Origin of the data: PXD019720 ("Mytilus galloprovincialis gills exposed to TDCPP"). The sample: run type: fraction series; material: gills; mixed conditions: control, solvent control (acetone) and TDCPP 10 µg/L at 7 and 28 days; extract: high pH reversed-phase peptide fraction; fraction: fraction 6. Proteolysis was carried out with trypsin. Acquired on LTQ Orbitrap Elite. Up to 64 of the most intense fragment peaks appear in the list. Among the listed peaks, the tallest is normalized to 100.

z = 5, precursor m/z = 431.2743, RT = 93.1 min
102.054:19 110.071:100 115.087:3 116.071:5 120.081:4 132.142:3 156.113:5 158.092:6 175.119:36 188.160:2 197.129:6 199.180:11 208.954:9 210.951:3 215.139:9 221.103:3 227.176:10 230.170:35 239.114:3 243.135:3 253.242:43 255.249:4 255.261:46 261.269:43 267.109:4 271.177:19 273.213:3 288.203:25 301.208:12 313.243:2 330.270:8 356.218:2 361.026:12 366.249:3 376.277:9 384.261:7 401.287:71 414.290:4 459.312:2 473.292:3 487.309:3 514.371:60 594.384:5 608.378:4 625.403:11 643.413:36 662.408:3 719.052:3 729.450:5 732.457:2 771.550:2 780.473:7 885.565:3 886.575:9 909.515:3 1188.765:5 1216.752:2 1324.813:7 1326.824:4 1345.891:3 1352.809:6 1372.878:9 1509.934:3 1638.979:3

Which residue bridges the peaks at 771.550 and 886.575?
A residue mass of 115.027, that of aspartate (D), matches the observed gap of 115.025.

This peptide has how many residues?
Residue count: 12.

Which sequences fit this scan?
[+229.1629]-ALK[+229.1629]DK[+229.1629]EHEILLR (very strong, 99%)

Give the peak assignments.
175.12 is y1; 288.20 is y2; 401.29 is y3; 514.37 is y4; 643.41 is y5; 780.47 is y6; 909.52 is y7; 301.21 is b1; 414.29 is b2; 771.55 is b3; 886.58 is b4; 1372.88 is b6; 1509.93 is b7; 1638.98 is b8; 158.09 is y1-NH3; 271.18 is y2-NH3; 384.26 is y3-NH3; 625.40 is y5-H2O; 273.21 is a1; 199.18 is int(IL-CO); 215.14 is int(EI-CO); 227.18 is int(IL); 239.11 is int(EH-CO); 243.14 is int(EI); 267.11 is int(EH); 356.22 is int(EIL); 459.31 is int(K[+229.1629]E-CO); 473.29 is int(K[+229.1629]D); 487.31 is int(K[+229.1629]E); 102.05 is E immonium; 110.07 is H immonium; 230.17 is whole tag

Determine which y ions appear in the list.
y1, y2, y3, y4, y5, y6 and y7.

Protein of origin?
Uncharacterized protein (MGAL_10B085154, A0A8B6C705), residues 46 to 57.

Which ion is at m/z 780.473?
m/z 780.473 is y6: the last 6 residues (HEILLR), charge 1+.